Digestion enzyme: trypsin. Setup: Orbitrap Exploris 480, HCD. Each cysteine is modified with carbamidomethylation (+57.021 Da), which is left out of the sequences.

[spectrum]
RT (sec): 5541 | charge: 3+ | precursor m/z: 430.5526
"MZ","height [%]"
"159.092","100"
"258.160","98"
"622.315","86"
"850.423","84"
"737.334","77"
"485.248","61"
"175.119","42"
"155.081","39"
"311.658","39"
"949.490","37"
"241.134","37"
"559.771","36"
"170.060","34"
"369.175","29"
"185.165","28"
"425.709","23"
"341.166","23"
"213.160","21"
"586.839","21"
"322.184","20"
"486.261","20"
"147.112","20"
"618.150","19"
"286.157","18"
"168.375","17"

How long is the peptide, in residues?
10 residues in total.

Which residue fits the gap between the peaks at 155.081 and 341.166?
Gap: 186.085 | Match: tryptophan (W) | Residue mass: 186.079

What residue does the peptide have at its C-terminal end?
Arginine, written R.

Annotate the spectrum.
mz,ion
175.12,y1 +R
322.18,y2 +F
485.25,y3 +Y
622.32,y4 +H
311.66,y4 2+
737.33,y5 +D
369.18,y5 2+
850.42,y6 +I
425.71,y6 2+
949.49,y7 +V
155.08,b2 +GP
341.17,b3 +W
559.77,y8-NH3 2+
185.17,int. VI-CO
213.16,int. VI
258.16,int. WV-CO
286.16,int. WV
159.09,imm(W)

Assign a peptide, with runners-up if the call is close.
* GPWVIDHYFR 0.99

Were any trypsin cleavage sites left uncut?
Missed sites: 0.

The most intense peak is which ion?
For m/z 159.092, the assignment is imm(W): the immonium ion of tryptophan.

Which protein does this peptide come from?
Acyl-CoA synthetase (AMP-forming)/AMP-acid ligase II (Rmet_1863, Q1LM84), residues 386 to 395.

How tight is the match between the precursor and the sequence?
m/z calculated: 430.5524. Resulting error: +0.5 ppm.